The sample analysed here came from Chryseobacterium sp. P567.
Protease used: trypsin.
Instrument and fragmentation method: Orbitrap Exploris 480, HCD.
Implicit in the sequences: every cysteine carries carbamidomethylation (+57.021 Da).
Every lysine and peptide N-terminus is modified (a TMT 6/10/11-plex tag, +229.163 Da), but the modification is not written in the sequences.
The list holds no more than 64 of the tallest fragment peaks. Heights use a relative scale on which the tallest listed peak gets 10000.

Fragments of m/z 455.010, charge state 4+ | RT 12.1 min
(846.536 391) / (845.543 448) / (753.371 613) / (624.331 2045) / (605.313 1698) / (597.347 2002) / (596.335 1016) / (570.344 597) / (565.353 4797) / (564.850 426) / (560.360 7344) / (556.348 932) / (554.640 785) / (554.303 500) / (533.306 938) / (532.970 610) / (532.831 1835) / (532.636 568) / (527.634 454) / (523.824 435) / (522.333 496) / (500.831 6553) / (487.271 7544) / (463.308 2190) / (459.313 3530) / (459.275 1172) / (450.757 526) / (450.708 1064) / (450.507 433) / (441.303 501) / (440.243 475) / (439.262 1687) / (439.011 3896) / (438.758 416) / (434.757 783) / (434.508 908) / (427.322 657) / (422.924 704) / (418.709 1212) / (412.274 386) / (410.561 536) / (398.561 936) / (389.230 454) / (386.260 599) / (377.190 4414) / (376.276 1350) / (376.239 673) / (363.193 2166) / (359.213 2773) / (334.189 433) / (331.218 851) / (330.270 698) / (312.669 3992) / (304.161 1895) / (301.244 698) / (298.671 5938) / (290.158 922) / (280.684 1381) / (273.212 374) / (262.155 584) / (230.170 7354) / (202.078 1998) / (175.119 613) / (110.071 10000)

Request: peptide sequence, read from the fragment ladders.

For the precursor at m/z 455.010 in charge state 4+, the neutral mass is 1816.011 Da.

y series | from C-terminus | start H2O + H+ (19.018):
y1 376.276: +357.258 = K(+229.16)
y2 463.308: +87.032 = S
y3 560.360: +97.052 = P
Spacing between the final y ion and MH+: 1256.66 = unidentified residues

b series, N-terminal residue first, counted from a proton (1.007):
b1 359.213: +358.206 = E with the terminal +229.16
b2 487.271: +128.058 = Q
b3 624.331: +137.060 = H
b4 753.371: +129.040 = E

The complement of y 560.360 lies 504.29 from b 753.371: tentatively K(+229.16) + M(+15.99), order unknown

Putting the steps together: EQHE[504.29]PSK. This is not a full sequence.

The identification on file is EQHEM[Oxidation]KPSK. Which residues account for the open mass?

The gap of 504.29 is M[Oxidation]K[TMT6plex], calculated 504.293.
Total: 1816.012 Da calculated, 1816.011 Da from the precursor.

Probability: 99%
Peak labels:
110.071 imm H
230.170 tag ion
280.684 y3++
312.669 b3++
331.218 a1
359.213 b1
376.276 y1
377.190 b4++
439.011 parent-CH4SO++++
439.262 parent-CH4SO++++ isotope
450.507 parent-H2O++++
450.708 b5++
450.757 parent-NH3++++
459.275 a2
459.313 y4++
463.308 y2
487.271 b2
500.831 y5-CH4SO++
523.824 y5-H2O++
532.831 y5++
560.360 y3
565.353 y6-CH4SO++
596.335 a3
597.347 y6++
624.331 b3
753.371 b4